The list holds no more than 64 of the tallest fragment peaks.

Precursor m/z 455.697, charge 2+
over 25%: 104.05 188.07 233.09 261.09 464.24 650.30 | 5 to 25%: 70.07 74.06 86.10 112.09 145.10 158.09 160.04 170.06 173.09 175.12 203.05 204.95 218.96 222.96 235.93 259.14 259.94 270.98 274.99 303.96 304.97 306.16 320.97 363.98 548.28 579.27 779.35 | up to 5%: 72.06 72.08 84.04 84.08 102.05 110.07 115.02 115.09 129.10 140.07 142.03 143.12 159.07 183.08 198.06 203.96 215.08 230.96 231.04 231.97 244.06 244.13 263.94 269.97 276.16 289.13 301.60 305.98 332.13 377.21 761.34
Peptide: MEADSTTR
Reliability: 99%
Also possible: n/a
Modified residues: none
Chemical formula: C34H59N11O16S
Calculated mass: 909.3862 Da
Bonds covered: 7 of 7
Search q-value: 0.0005
Observed mass: 909.379 Da
Residues the ladder does not order: none
Fragment assignments: {"Imm-T": 74.06, "Imm-E-H2O": 84.04, "Imm-E": 102.05, "Imm-M": 104.05, "Imm-R-NH3": 112.09, "y1-NH3": 158.09, "y1": 175.12, "a2": 233.09, "y2-NH3": 259.14, "b2": 261.09, "y2": 276.16, "b3": 332.13, "y3": 377.21, "y4": 464.24, "y5": 579.27, "y6": 650.30, "y7-H2O": 761.34, "y7": 779.35}

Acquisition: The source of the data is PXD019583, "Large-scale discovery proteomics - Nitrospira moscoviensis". Source species: Nitrospira moscoviensis. Sample details: run type: fraction series; strain: M-1; genome: NZ_CP011801.1; material: cells; medium: NOB mineral salts medium with nitrite; setting: membrane bioreactor, steady state; extract: soluble protein fraction, high pH reversed-phase fractionated; fraction: high pH fraction 1. Proteins were proteolysed with trypsin. The mass spectrometer was Q Exactive.